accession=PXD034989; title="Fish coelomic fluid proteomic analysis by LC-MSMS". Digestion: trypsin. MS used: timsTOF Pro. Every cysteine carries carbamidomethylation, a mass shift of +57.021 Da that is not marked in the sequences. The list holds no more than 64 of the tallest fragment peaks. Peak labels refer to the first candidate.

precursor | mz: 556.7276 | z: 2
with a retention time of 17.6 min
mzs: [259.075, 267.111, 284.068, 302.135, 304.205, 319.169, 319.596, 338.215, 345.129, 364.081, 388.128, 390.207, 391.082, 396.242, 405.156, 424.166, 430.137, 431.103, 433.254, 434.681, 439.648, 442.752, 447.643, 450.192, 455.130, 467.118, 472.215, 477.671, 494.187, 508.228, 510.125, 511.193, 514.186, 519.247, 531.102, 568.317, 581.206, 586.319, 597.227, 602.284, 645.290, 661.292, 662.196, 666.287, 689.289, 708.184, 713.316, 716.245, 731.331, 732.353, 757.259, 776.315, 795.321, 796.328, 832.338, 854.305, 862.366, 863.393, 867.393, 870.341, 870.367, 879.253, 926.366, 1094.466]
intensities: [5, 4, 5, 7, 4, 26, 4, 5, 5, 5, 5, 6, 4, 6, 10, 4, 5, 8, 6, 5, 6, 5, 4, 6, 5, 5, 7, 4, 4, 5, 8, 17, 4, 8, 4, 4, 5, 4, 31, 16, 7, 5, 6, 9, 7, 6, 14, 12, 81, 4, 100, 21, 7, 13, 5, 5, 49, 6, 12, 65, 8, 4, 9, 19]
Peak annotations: 319.169 y3; 390.207 y4; 519.247 y5; 602.284 y6-CH4SO; 666.287 y6; 731.331 y7-CH4SO; 795.321 y7; 862.366 y8-CH4SO; 926.366 y8
Sequence: WMEM[Oxidation]EAGSR
Certainty: 0.90
Formula: C45H69N13O16S2 | Calculated monoisotopic mass: 1111.4427 Da | Mass error: -1.8 ppm | Cleavages seen: 6 of 8 | Source protein: Complement C4-B isoform X1 (c4b, A0A6P6R371) | Measured neutral mass: 1111.441 Da